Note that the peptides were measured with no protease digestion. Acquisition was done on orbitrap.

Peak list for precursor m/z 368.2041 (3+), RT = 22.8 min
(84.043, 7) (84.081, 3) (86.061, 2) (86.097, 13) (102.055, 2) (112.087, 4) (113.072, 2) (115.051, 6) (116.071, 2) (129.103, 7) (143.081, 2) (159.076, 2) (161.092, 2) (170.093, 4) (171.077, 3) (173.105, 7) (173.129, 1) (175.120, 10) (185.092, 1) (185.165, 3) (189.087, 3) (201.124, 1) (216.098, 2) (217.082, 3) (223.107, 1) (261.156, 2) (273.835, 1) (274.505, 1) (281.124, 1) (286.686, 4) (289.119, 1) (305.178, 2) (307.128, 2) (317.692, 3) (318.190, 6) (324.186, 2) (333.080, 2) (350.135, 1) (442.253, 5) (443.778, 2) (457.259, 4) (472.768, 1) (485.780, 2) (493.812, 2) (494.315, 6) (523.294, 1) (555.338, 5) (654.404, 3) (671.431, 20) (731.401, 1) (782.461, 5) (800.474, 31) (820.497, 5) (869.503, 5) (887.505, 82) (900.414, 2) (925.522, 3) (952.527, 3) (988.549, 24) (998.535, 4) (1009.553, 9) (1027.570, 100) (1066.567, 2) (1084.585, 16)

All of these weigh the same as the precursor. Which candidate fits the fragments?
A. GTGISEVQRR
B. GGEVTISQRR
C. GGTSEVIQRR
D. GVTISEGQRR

GGTSEVIQRR, candidate C. Matched b and y ions: 6 for A, 4 for B, 9 for C and 2 for D.

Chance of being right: 0.99
Matched peaks: 1027.570 y9-H2O, 887.505 y7, 800.474 y6, 988.549 y8, 671.431 y5, 86.097 imm L/I, 175.120 y1, 115.051 b2, 869.503 y7-H2O, 442.253 y3-NH3, 782.461 y6-H2O, 555.338 y4-NH3, 286.686 y4++, 112.087 imm R-NH3, 217.082 internal-SE, 171.077 internal-TS-H2O, 189.087 internal-TS, 654.404 y5-NH3, 485.780 y8-H2O++, 216.098 b3, 159.076 internal-GT, 161.092 internal-TS-CO, 102.055 imm E, 523.294 y9++